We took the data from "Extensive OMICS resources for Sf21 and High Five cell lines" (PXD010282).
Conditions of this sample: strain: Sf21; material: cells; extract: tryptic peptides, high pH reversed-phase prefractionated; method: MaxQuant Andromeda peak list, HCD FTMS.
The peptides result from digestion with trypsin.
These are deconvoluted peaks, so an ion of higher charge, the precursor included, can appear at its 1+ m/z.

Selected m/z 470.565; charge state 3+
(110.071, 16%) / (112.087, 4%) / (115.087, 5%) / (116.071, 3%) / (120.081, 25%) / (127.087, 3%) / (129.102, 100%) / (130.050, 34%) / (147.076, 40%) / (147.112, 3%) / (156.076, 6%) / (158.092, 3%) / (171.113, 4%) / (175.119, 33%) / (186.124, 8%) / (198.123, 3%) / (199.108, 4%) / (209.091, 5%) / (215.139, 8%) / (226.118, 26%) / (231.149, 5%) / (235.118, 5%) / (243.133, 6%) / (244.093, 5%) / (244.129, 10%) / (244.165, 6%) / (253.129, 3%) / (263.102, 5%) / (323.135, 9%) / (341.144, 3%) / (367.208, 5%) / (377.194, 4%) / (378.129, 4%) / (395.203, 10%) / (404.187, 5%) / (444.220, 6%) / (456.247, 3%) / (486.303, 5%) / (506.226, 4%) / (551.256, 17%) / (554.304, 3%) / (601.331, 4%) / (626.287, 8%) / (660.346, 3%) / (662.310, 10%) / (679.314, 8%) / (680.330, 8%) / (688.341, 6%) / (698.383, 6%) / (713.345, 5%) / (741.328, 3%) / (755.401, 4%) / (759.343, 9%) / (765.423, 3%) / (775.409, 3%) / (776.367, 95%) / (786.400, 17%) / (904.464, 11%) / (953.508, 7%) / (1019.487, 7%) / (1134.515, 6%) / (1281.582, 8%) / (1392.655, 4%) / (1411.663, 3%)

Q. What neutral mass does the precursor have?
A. The m/z less the proton mass (1.00728), all multiplied by 3, is 1408.673 Da.

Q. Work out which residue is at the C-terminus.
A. It is arginine (R).

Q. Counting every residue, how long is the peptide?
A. It has 11 residues.

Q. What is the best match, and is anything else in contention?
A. KFDDKPQFNDR (firm, 99%)

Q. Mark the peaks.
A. {"175.119": "y1 +R", "404.187": "y3 +ND", "551.256": "y4 +F", "679.314": "y5 +Q", "776.367": "y6 +P", "904.464": "y7 +K", "1019.487": "y8 +D", "1134.515": "y9 +D", "1281.582": "y10 +F", "506.226": "b4", "158.092": "y1-NH3", "759.343": "y6-NH3", "444.220": "y7-NH3^2+", "378.129": "int. FDD", "112.087": "immonium R-NH3", "120.081": "immonium F"}

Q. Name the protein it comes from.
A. SFRICE_008255 (SFRICE_008255, A0A2H1W2D6, Spodoptera frugiperda), residues 429 to 439; number of other genes with the same peptide: 1.

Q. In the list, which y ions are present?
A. y1, y3, y4, y5, y6, y7, y8, y9 and y10.